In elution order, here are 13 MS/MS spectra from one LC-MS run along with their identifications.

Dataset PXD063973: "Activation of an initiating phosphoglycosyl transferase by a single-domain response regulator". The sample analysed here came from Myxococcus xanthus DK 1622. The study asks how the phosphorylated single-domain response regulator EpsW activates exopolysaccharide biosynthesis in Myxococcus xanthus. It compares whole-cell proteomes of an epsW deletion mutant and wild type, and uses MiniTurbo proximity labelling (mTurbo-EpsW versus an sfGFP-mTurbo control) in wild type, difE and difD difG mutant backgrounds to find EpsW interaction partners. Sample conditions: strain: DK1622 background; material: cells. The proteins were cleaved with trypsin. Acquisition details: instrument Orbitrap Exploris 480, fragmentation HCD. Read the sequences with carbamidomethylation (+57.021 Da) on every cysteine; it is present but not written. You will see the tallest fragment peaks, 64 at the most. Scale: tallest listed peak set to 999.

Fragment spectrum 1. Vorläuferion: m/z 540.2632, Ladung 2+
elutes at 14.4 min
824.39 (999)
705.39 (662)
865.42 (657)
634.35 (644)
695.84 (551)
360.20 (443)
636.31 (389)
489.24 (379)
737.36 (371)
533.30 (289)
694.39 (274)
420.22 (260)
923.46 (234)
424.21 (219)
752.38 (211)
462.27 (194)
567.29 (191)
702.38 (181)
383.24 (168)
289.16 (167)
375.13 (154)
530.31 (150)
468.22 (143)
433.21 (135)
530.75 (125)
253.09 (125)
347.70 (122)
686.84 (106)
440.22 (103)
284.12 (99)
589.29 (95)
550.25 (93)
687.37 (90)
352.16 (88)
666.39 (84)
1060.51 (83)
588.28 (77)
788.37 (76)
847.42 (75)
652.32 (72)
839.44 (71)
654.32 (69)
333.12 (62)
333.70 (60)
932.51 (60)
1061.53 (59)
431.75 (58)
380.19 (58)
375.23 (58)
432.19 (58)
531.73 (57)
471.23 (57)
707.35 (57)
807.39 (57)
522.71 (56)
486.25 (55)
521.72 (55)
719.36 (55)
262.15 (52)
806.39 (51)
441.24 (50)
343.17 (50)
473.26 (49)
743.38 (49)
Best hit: DVCATASLSR (secure)
Chemical formula: C42H74N14O17S
Theoretical neutral mass: 1078.5077 Da
Error: +3.8 ppm
Species: Myxococcus xanthus
Order taken from the database: D1-V2, S9-R10
Peak labels: y2 262.15; y3 375.23; y4 462.27; y5 533.30; y6 634.35; y7 705.39; y8 865.42; y8 2+ 433.21; b3 375.13; y8-H2O 2+ 424.21; int. CAT 333.12; int. VCAT 432.19
Further peaks fit a co-eluting peptide: LLSKDHVSTFEAGGR, 3+, precursor 539.62. Ions: y3 289.16; y4 360.20; y5 489.24; y6 636.31; b6 694.39; y7 737.36; y8 824.39; y9 923.46; y10 1060.51

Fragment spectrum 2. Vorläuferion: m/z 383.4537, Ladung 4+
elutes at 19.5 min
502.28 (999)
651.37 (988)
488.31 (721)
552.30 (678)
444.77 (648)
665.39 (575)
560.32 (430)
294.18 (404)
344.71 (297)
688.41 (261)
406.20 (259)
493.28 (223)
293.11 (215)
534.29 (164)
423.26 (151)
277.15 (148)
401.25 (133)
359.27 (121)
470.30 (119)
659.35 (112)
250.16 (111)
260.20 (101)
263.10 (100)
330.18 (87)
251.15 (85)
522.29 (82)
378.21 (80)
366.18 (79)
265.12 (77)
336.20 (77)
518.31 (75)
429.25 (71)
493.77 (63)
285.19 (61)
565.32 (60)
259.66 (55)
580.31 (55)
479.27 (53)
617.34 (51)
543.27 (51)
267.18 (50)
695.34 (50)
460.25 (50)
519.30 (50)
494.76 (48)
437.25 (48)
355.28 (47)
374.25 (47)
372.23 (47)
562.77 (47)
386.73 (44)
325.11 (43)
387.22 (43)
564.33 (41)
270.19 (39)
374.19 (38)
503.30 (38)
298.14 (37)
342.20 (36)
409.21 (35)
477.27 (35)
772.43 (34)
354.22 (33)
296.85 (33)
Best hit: GKVSGNDTLHLDFK (probable)
Chemical formula: C67H107N19O22
Theoretical neutral mass: 1529.7838 Da
Error: +1.2 ppm
Species: Myxococcus xanthus
Order taken from the database: G1-V3, F13-K14
Peak labels: y2 294.18; y3 409.21; y4 522.29; y5 659.35; y5 2+ 330.18; y6 772.43; y6 2+ 386.73; y7 2+ 437.25; y8 2+ 494.76; b3 285.19; b4 372.23; b5 429.25; y2-NH3 277.15; y6-NH3 2+ 378.21; y9-NH3 2+ 543.27; b3-H2O 267.18; b4-H2O 354.22; a5 401.25

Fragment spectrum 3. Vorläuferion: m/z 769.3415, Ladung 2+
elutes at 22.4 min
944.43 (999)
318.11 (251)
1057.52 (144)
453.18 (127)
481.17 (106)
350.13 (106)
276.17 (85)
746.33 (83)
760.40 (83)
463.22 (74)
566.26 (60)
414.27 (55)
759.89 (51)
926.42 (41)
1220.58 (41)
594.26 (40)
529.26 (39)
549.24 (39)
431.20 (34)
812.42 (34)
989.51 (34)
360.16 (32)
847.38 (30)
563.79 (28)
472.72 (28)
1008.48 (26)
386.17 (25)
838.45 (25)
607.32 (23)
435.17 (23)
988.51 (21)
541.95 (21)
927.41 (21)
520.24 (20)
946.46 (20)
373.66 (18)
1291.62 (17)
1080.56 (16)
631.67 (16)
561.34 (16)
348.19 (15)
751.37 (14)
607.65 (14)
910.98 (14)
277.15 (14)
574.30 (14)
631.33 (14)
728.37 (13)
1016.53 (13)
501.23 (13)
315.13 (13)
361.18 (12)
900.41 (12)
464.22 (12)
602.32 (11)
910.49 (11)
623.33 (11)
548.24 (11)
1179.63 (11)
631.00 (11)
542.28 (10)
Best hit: MDAYLPTPEEDTR (probable)
Chemical formula: C65H100N16O25S
Theoretical neutral mass: 1536.6766 Da
Error: -5.3 ppm
Species: Myxococcus xanthus
Order taken from the database: M1-D2, P8-D11, T12-R13
Peak labels: y2 276.17; y6 746.33; y7 847.38; y8 944.43; y8 2+ 472.72; y9 1057.52; y9 2+ 529.26; y10 1220.58; y11 1291.62; b3 318.11; b4 481.17; b5 594.26; y8-H2O 926.42; y8-NH3 927.41; a4 453.18; a5 566.26; int. YL 277.15; int. AYL 348.19; int. DAY 350.13; int. DAYL 463.22

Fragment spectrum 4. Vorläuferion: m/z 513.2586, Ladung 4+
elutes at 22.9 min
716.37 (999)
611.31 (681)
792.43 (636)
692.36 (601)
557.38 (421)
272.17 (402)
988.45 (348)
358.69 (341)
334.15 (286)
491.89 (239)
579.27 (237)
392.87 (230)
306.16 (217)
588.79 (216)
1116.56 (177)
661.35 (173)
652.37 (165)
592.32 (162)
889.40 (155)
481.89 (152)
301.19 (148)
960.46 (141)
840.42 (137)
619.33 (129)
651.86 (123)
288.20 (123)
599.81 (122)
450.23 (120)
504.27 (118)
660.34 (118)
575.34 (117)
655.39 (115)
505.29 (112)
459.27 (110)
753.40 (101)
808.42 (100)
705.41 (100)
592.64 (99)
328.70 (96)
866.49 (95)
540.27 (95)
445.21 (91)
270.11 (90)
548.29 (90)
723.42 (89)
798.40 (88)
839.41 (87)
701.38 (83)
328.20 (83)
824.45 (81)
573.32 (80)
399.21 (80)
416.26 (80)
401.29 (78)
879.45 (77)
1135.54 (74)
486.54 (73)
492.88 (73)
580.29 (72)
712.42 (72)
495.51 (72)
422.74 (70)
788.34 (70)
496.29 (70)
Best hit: AFGGWDRTDTVKPAFEPR (probable)
Chemical formula: C93H136N26O27
Theoretical neutral mass: 2049.0068 Da
Error: -0.7 ppm
Species: Myxococcus xanthus
Order taken from the database: G3-V11, F15-E16, P17-R18
Peak labels: y2 272.17; y4 548.29; y5 619.33; y6 716.37; y6 2+ 358.69; y7 2+ 422.74; y16 3+ 611.31; y17 3+ 660.34; int. PAFE 445.21

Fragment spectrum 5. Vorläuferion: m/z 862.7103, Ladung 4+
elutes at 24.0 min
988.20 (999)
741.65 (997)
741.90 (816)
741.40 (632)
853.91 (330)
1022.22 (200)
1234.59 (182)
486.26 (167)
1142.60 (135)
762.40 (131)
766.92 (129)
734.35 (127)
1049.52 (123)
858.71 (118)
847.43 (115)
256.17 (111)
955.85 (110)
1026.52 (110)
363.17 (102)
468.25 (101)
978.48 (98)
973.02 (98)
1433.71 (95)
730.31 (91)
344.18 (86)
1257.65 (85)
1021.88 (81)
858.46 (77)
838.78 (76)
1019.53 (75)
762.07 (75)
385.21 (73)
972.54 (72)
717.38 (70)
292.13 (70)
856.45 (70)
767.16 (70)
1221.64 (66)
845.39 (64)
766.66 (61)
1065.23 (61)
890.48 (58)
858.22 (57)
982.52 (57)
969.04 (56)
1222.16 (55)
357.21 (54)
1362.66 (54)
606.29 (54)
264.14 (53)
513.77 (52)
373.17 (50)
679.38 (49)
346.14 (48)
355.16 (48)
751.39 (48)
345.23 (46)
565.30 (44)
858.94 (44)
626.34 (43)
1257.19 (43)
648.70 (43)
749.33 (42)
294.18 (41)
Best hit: AALETPPVGVAGTPGGEPGKEAPLPKPAESAPEVRA (probable)
Chemical formula: C152H247N41O50
Theoretical neutral mass: 3446.8045 Da
Error: +2.2 ppm
Order taken from the database: A1-L3, P7-V8, G9-A11, G12-T13, P14-E17, P18-E21, A22-L24, P25-K26, P27-E33, V34-A36
Peak labels: y3 345.23; y10 1026.52; y10 2+ 513.77; y12 2+ 626.34; y15 2+ 766.92; y19 2+ 972.54; y19 3+ 648.70; y23 2+ 1142.60; y23 3+ 762.07; y25 2+ 1221.64; y28 3+ 890.48; y30 3+ 955.85; y31 3+ 988.20; y32 3+ 1021.88; b3 256.17; b4 385.21; b5 486.26; b5-H2O 468.25; b6-H2O 565.30; a4 357.21; precursor-H2O 4+ 858.22; precursor-NH3 4+ 858.46; int. PPV 294.18; int. LET 344.18; y23 3+ isotope 762.40; precursor-NH3 4+ isotope 858.71; y32 3+ isotope 1022.22

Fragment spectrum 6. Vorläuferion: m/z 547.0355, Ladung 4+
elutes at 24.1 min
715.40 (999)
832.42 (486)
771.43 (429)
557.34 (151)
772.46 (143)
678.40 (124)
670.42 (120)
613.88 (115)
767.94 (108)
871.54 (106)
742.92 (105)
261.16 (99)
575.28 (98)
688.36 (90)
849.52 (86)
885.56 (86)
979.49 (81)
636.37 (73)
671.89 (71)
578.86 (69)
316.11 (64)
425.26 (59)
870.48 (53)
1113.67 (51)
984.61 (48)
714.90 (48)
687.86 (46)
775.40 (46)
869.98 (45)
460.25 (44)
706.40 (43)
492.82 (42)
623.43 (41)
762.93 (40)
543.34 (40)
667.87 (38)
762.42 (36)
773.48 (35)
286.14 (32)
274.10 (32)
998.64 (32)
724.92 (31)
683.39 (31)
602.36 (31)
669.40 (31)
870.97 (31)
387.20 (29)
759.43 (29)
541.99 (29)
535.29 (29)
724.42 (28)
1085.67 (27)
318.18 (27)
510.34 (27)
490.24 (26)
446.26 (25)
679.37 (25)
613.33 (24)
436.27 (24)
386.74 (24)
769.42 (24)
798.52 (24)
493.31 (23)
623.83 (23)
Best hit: SEETGFSLDKQNPELHLIK (probable)
Chemical formula: C96H153N25O33
Theoretical neutral mass: 2184.1063 Da
Error: +3.0 ppm
Species: Myxococcus xanthus
Order taken from the database: S1-T4, G5-F6, D9-N12, P13-E14, H16-K19
Peak labels: y4 510.34; y5 623.43; y7 849.52; y7 2+ 425.26; y11 2+ 667.87; y12 2+ 724.42; y13 2+ 767.94; y15 2+ 869.98; y4-NH3 493.31; y13-NH3 2+ 759.43; y12 2+ isotope 724.92; y15 2+ isotope 870.48
Further peaks fit a co-eluting peptide: LFGSIDAVDR, 2+, precursor 546.79. Ions: b2 261.16; b3 318.18; y5 575.28; y6 688.36; y7 775.40; y8 832.42; y9 979.49

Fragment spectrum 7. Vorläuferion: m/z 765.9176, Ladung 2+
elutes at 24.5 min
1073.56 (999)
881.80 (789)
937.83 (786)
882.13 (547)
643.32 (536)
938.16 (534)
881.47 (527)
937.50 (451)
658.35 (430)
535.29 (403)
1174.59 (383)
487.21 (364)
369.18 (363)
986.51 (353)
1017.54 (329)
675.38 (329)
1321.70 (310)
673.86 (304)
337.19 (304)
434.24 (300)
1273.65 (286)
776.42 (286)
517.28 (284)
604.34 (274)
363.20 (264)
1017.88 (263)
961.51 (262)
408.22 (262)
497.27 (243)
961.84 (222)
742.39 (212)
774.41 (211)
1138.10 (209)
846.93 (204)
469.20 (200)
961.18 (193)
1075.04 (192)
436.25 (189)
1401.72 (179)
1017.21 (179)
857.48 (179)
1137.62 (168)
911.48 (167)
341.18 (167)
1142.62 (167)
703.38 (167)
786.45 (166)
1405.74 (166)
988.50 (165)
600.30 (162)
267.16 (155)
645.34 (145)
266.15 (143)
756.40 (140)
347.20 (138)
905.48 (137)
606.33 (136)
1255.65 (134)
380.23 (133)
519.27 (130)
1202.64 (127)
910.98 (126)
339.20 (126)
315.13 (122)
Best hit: AIGFGDLAKPVDATR (probable)
Chemical formula: C68H111N19O21
Theoretical neutral mass: 1529.8202 Da
Error: +0.3 ppm
Species: Myxococcus xanthus
Order taken from the database: A1-I2, G5-L7, P10-D12, A13-R15
Peak labels: y3 347.20; y6 658.35; y7 786.45; y8 857.48; y11 1142.62; y12 2+ 645.34; y13 2+ 673.86
Further peaks fit a co-eluting peptide: VAAPPPAATPAAPAPAAEKPVEKPGHQVTSPFVGTFYR, 5+, precursor 765.81. Ions: b4 339.20; b5 436.25; b7 604.34; y5 643.32; b8 675.38; y6 742.39; y8 986.51; y10 1174.59; y11 1273.65; y12 1401.72

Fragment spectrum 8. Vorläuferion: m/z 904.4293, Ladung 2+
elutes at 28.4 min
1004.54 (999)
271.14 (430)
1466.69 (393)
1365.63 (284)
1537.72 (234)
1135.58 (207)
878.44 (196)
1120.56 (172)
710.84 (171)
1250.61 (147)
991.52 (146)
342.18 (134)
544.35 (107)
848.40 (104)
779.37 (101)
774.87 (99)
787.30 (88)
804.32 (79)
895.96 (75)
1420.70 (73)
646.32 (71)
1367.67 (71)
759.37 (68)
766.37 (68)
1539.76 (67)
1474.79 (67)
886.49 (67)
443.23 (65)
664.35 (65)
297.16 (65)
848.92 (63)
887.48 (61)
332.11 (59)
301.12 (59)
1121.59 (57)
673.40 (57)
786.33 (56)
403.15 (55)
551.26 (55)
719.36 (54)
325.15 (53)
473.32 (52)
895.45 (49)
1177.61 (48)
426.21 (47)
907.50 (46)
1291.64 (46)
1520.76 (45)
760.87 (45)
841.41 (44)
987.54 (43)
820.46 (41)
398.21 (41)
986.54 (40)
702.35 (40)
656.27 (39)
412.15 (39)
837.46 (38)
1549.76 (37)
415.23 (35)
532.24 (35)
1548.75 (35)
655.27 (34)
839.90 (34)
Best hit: GNVATDDMPSFEANLVK (secure)
Chemical formula: C77H122N20O28S
Theoretical neutral mass: 1806.8458 Da
Error: -1.0 ppm
Species: Myxococcus xanthus
Order taken from the database: G1-V3, N14-K17
Peak labels: y4 473.32; y5 544.35; y6 673.40; y7 820.46; y8 907.50; y9 1004.54; y10 1135.58; y11 1250.61; y12 1365.63; y13 1466.69; y14 1537.72; b3 271.14; b4 342.18; b5 443.23; b8 804.32; y9-H2O 986.54; b4-NH3 325.15; b5-NH3 426.21; b7-H2O 655.27; b8-NH3 787.30; a5 415.23; int. TDD 332.11; int. PSFEA 532.24; y9-H2O isotope 987.54

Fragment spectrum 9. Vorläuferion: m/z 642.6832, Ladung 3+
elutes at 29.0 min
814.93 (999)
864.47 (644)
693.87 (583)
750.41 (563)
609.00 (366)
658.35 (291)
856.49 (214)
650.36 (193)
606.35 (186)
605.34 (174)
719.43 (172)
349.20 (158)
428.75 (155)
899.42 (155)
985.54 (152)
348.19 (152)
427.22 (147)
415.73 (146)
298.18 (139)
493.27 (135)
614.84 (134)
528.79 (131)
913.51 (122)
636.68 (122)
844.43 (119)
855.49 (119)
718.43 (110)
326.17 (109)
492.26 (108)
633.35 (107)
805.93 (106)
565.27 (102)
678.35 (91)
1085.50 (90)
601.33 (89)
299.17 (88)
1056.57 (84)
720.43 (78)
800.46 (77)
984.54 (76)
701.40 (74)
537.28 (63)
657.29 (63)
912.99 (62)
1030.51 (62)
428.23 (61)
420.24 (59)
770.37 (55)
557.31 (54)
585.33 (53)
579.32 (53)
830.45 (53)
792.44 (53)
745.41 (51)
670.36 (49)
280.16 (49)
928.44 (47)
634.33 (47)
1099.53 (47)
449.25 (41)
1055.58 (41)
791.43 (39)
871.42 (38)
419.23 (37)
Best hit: TPVELSAALVDEEIRQR (secure)
Chemical formula: C82H140N24O29
Theoretical neutral mass: 1925.0218 Da
Error: +3.1 ppm
Species: Myxococcus xanthus
Order taken from the database: L9-D11, E12-R17
Peak labels: y6 830.45; y6 2+ 415.73; y9 2+ 579.32; y10 2+ 614.84; y11 2+ 650.36; y12 2+ 693.87; y13 2+ 750.41; y14 2+ 814.93; y15 2+ 864.47; y16 2+ 912.99; y16 3+ 609.00; b3 298.18; b4 427.22; y7-NH3 928.44; y14-H2O 2+ 805.93; b3-H2O 280.16; precursor-H2O 3+ 636.68; int. PVE 326.17
Further peaks fit a co-eluting peptide: GRGEGEAIEWWGPELSR, 3+, precursor 643.64. Ions: y5 601.33; y6 658.35; y7 844.43; b9 899.42; y8 1030.51; b10 1085.50

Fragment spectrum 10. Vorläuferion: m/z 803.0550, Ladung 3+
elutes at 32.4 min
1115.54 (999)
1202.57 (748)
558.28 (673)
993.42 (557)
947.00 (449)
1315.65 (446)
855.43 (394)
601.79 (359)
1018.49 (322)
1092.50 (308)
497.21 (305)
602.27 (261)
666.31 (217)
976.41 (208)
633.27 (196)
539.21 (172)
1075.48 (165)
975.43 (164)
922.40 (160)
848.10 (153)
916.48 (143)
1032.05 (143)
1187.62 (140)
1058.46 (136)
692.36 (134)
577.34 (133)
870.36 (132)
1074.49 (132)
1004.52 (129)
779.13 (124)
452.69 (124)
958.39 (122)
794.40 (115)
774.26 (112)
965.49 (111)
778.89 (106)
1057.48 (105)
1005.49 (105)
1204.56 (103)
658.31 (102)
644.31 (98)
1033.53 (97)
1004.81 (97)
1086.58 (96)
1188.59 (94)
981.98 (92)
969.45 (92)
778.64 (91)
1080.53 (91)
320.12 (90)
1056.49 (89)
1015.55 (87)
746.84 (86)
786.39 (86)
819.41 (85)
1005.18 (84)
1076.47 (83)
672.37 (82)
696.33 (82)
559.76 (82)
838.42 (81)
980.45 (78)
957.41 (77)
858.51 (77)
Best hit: LDGSNGYTNAVISPYYDSMLVK (probable)
Chemical formula: C107H163N25O36S
Theoretical neutral mass: 2406.1413 Da
Error: +0.8 ppm
Species: Myxococcus xanthus
Order taken from the database: L1-N9, S18-K22
Peak labels: y5 577.34; y6 692.36; y7 855.43; y8 1018.49; y9 1115.54; y9 2+ 558.28; y10 1202.57; y10 2+ 601.79; y11 1315.65; b9 922.40; b10 993.42; b11 1092.50; b10-H2O 975.43; b10-NH3 976.41; b11-H2O 1074.49; b11-NH3 1075.48; int. PYYD 539.21

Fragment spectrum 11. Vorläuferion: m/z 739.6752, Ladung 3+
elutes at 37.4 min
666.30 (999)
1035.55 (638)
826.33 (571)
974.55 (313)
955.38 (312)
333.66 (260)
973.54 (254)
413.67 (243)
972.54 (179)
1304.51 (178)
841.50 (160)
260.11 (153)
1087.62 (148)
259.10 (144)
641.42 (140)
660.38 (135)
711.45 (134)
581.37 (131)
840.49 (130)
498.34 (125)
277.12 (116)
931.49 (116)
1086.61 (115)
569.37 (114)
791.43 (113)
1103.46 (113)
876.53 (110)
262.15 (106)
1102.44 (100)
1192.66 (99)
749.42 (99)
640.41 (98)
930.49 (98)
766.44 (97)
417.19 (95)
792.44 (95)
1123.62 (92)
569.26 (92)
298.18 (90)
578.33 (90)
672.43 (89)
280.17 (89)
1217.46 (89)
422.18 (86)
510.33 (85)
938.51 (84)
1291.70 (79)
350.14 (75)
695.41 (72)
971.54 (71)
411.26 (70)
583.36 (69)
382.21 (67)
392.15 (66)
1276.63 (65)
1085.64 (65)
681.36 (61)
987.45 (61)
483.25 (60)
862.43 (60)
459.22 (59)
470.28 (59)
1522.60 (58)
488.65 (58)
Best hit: NAPVTIVAFSDFECPFCSR (secure)
Chemical formula: C98H145N25O30S2
Theoretical neutral mass: 2216.0031 Da
Error: +0.3 ppm
Species: Myxococcus xanthus
Order taken from the database: N1-V4, I6-V7, S18-R19
Peak labels: y2 262.15; y3 422.18; y4 569.26; y5 666.30; y5 2+ 333.66; y6 826.33; y6 2+ 413.67; y7 955.38; y8 1102.44; y9 1217.46; y10 1304.51; y12 1522.60; b4 382.21; b5 483.25; b7 695.41; b8 766.44; b6-H2O 578.33; b8-NH3 749.42; int. PVT-H2O 280.17; int. PVT 298.18; int. FSD 350.14; int. DFE 392.15; int. PVTI 411.26; int. PVTIV 510.33; int. PVTIVA 581.37

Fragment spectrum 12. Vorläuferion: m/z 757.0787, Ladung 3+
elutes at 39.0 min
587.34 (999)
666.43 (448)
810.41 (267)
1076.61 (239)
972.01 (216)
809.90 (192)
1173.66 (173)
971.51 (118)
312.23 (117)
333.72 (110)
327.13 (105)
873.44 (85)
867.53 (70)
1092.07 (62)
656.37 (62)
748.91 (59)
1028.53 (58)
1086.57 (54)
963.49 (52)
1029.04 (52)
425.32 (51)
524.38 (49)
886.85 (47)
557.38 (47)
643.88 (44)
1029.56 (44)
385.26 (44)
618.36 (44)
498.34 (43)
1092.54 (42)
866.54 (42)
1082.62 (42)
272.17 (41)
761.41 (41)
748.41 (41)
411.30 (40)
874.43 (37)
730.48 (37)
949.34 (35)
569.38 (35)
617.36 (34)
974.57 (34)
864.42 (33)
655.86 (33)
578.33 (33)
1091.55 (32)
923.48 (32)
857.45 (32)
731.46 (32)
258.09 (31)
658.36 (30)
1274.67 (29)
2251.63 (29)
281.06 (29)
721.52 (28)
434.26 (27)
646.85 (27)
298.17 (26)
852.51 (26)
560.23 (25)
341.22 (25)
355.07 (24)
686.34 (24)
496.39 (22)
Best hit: VLVVLPCYNESESLPALLPR (secure)
Chemical formula: C103H169N25O30S
Theoretical neutral mass: 2268.2188 Da
Error: -2.0 ppm
Species: Myxococcus xanthus
Order taken from the database: V1-L2, P6-E10, S11-E12, S13-L14, P19-R20
Peak labels: y2 272.17; y3 385.26; y4 498.34; y5 569.38; y6 666.43; y6 2+ 333.72; y8 866.54; y10 1082.62; y15 2+ 873.44; y18 2+ 1029.04; b3 312.23; b4 411.30; b5 524.38; y15-H2O 2+ 864.42; a5 496.39; int. SLP 298.17

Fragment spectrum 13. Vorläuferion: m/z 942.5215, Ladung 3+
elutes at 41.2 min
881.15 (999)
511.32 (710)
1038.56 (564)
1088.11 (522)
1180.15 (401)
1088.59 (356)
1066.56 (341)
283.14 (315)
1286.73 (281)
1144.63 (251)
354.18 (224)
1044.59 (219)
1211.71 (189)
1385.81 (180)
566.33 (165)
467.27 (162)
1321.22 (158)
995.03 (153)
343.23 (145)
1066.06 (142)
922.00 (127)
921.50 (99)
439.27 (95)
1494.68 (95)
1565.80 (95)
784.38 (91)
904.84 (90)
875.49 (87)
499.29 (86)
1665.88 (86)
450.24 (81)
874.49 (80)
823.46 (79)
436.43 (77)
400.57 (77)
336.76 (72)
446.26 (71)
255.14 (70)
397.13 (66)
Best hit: LAPGQALVSFSNFTRPLMVAVDPAPVK (probable)
Chemical formula: C130H209N33O35S
Theoretical neutral mass: 2824.5310 Da
Error: +4.1 ppm
Species: Myxococcus xanthus
Order taken from the database: L1-A2, P3-Q5, S11-D22, P23-A24, P25-K27
Peak labels: y3 343.23; y5 511.32; y17 2+ 921.50; y18 2+ 995.03; y19 2+ 1038.56; y20 2+ 1088.11; y21 2+ 1144.63; y22 2+ 1180.15; y25 2+ 1321.22; y25 3+ 881.15; b5 467.27; y9-H2O 2+ 439.27; b5-NH3 450.24; int. PGQ 283.14; int. APGQ 354.18; int. PGQALV 566.33; y17 2+ isotope 922.00